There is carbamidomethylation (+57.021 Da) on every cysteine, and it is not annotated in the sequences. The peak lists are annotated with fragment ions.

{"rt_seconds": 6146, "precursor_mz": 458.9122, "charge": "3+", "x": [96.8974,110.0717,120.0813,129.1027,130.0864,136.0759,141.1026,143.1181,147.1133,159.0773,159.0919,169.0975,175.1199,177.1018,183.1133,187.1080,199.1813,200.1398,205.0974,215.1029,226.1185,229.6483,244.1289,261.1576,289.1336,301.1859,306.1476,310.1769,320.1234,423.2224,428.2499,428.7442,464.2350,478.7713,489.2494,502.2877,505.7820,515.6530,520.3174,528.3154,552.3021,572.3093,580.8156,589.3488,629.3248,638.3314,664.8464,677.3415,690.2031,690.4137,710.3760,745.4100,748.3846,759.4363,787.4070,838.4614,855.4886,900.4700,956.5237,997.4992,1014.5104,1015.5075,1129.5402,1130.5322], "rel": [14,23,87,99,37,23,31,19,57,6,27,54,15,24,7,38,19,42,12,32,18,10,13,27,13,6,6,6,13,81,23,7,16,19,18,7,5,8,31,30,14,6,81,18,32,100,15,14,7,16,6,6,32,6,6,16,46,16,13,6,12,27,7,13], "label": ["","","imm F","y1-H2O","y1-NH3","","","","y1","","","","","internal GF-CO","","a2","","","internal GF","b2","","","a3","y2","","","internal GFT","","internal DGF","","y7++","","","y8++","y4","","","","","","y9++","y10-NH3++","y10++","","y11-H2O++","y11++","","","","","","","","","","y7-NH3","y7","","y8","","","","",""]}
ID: VDGFTPRLPMNK, probability 99%
Formula: C61H99N17O17S
Theoretical neutral mass: 1373.7126 Da
Precursor error: +1.6 ppm
Explained intensity: 53%
Cleavages seen: 8 of 11
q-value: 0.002
Protein: Carbamoyl-phosphate synthase [ammonia], mitochondrial (Cps1, Q8C196)
Protein positions: 820-831
Organism: Mus musculus
Precursor neutral mass: 1373.715 Da
Cleavage: one end was not made by the enzyme
Stretches of unproven order: P6-L8, P9-M10

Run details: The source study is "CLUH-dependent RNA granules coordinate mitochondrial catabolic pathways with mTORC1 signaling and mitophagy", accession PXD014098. The sample is from Mus musculus. Experimental condition: material: primary hepatocytes; genotype: liver-specific Cluh knockout. enzyme=trypsin. Instrument: Q Exactive, HCD.